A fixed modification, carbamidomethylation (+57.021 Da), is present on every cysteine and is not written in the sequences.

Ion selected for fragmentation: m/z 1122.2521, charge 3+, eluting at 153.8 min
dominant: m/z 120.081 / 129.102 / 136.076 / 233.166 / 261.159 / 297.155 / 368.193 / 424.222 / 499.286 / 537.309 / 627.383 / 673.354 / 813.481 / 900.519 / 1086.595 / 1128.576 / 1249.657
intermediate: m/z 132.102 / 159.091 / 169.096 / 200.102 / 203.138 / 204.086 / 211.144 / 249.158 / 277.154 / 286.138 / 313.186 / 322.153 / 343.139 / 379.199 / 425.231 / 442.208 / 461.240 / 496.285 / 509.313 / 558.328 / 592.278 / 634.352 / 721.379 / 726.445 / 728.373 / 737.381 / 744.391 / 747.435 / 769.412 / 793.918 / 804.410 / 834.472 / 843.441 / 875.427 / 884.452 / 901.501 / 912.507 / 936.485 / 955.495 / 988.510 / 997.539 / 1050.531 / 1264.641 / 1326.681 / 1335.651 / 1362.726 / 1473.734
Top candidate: LFYLPLSYMPTFLVDAMLYWSSVKPAQAL
Estimated probability: 99%
PTMs: none
Molecular formula: C164H242N32O40S2
Matched intensity: 76%
Bonds covered: 20 of 28
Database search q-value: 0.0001
Order not shown by the fragments: L1-F2, P10-T11, L13-M17, P25-Q27
Assignments: 120.081 is F immonium, 132.102 is y1, 136.076 is Y immonium, 159.091 is W immonium, 169.096 is int(PA), 200.102 is int(AQ), 203.138 is y2, 211.144 is int(LP), 233.166 is a2, 249.158 is int(YL-28), 261.159 is b2, 277.154 is int(YL), 286.138 is int(VDA), 297.155 is int(PAQ), 313.186 is y3-18, 368.193 is int(PAQA), 424.222 is b3, 461.240 is int(PLSY), 499.286 is y5, 509.313 is a4, 537.309 is b4, 558.328 is int(PTFLV), 592.278 is int(PLSYM), 627.383 is y6, 634.352 is b5, 673.354 is y12-17^2, 726.445 is y7, 747.435 is b6, 813.481 is y8, 834.472 is b7, 900.519 is y9, 997.539 is b8, 1086.595 is y10, 1128.576 is b9, 1249.657 is y11, 1326.681 is b11, 1362.726 is y12, 1473.734 is b12

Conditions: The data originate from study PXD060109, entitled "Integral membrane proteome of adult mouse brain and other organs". Species of origin: Mus musculus. Experimental condition: genotype: wild type; material: intestine; extract: integral membrane fraction (carbonate-extracted); time: adult. Digestion: trypsin.